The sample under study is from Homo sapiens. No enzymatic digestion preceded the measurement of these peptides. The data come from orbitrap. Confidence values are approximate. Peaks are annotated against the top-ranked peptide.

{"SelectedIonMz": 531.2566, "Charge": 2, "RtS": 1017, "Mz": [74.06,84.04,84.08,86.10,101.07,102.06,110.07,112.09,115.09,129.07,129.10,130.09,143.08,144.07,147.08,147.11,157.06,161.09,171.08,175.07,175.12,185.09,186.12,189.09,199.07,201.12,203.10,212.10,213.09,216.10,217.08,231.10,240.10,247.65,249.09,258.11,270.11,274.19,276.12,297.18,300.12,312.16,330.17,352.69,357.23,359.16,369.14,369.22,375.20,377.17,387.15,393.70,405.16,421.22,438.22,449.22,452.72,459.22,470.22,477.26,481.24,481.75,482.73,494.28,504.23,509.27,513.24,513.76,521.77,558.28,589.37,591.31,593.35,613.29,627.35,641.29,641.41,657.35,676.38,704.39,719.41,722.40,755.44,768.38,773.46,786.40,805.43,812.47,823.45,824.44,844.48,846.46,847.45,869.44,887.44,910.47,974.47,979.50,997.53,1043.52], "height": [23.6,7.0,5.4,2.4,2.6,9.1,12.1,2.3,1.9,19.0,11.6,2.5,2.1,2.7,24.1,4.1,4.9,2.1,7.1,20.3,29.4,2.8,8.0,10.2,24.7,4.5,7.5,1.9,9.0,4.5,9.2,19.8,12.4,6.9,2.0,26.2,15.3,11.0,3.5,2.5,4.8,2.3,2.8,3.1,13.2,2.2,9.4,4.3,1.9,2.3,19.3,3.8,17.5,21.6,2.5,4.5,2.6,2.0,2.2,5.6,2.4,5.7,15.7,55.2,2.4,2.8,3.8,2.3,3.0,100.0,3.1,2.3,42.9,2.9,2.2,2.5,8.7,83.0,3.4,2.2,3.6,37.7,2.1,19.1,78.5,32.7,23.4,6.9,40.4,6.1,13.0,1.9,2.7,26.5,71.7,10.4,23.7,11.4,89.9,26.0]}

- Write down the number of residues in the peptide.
  Peptide length = 9 residues.

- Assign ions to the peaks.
  y1 175.12; y2 274.19; y3 421.22; y4 558.28; y5 657.35; y6 786.40; y6(2+) 393.70; y7 887.44; y8 974.47; b2 175.07; b3 276.12; b4 405.16; b5 504.23; b6 641.29; y3-CH4SO 357.23; y4-CH4SO 494.28; y5-CH4SO 593.35; y6-CH4SO 722.40; y7-CH4SO 823.45; y7-H2O 869.44; y8-CH4SO 910.47; b2-H2O 157.06; b3-H2O 258.11; b4-H2O 387.15; a2 147.08; a4 377.17; a6 613.29; internal ST-CO 161.09; internal ST-H2O 171.08; internal ST 189.09; internal TE-CO 203.10; internal TE-H2O 213.09; internal TE 231.10; internal TEV-H2O 312.16; internal TEV 330.17; Imm-T 74.06; Imm-E-H2O 84.04; Imm-E 102.06; Imm-H 110.07; Imm-R-NH3 112.09

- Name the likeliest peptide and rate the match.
  SSTEVHM(+15.99)VR, 0.99

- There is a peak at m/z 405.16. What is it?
  The m/z 405.16 peak is b4, meaning the first 4 residues (SSTE), charge 1+.